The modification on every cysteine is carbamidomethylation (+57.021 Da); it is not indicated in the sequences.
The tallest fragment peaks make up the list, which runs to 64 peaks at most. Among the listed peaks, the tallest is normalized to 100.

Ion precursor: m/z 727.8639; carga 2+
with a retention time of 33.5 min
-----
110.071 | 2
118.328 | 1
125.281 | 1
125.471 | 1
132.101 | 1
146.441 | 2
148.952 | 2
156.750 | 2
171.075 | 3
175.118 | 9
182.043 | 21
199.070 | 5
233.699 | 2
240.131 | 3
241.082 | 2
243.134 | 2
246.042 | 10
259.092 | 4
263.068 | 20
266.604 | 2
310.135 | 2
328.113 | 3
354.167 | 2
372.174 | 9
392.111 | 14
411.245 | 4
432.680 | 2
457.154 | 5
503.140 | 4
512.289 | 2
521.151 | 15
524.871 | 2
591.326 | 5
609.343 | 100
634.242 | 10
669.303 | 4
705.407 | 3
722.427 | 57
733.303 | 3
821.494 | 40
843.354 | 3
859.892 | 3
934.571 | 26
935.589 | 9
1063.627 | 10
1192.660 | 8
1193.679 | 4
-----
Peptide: DM(ox)EELVIPTHVR [0.99]
Formula: C62H103N17O21S
Mass error: -7.1 ppm
Bond coverage: 9 of 11
Protein match: Left-right determination factor 1 (LEFTY1, O75610)
Protein's organism: Homo sapiens
Matched peaks: y5+ (609.343); y6+ (722.427); y7+ (821.494); y8+ (934.571); b2+ (263.068); b4+ (521.151); b3+ (392.111); b5+ (634.242); y9+ (1063.627); int. EEL (372.174); y1+ (175.118); y10+ (1192.660); y5-H2O+ (591.326); b2-CH4SO+ (199.070); b4-CH4SO+ (457.154); int. EE (259.092); y3+ (411.245); b6-CH4SO+ (669.303); b4-H2O+ (503.140); b6+ (733.303); y6-NH3+ (705.407); b3-CH4SO+ (328.113); int. EE-H2O (241.082); y4+ (512.289); int. EEL-H2O (354.167); int. EL (243.134); Imm-H (110.071)

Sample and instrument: The sample was obtained from Homo sapiens. The data were collected using HCD fragmentation.